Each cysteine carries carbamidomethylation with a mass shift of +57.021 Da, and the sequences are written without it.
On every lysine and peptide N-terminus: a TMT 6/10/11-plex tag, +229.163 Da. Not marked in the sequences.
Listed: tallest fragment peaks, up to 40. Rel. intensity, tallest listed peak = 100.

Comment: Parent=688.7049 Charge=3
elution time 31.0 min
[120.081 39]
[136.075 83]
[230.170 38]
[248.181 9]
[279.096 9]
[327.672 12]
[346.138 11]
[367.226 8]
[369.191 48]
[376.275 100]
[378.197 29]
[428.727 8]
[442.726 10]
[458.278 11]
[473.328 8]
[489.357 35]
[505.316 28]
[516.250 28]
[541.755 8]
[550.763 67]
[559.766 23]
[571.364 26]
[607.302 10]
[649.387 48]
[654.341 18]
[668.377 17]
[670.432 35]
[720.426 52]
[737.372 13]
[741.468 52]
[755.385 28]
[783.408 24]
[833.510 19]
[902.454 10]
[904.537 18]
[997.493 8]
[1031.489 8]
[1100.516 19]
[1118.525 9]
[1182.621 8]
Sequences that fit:
1. DLLVAYYDVDYEK [0.99]
PTMs: only the fixed ones
Formula: C91[13C]8H148N16[15N]2O29
Calculated monoisotopic mass: 2063.0869 Da
Matched intensity: 43%
Bond coverage: 11 of 12
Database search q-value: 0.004
Source protein: Protein disulfide-isomerase A3 (PDIA3, Q8JG64)
Protein's organism: Gallus gallus
Neutral mass: 2063.093 Da
Peak identities: {"376.275": "y1", "136.075": "imm Y", "741.468": "b5", "230.170": "whole tag", "670.432": "b4", "505.316": "y2", "571.364": "b3", "783.408": "y4", "904.537": "b6", "668.377": "y3", "458.278": "b2", "1182.621": "b8", "997.493": "y6"}

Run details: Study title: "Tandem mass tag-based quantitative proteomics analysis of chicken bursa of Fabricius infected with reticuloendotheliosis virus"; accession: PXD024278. The sample comes from Gallus gallus. Sample conditions: strain: specific-pathogen-free chicken; material: bursa of Fabricius; fraction: 8. Peptides were produced with trypsin as the protease. Data were collected with HCD fragmentation on Q Exactive Plus.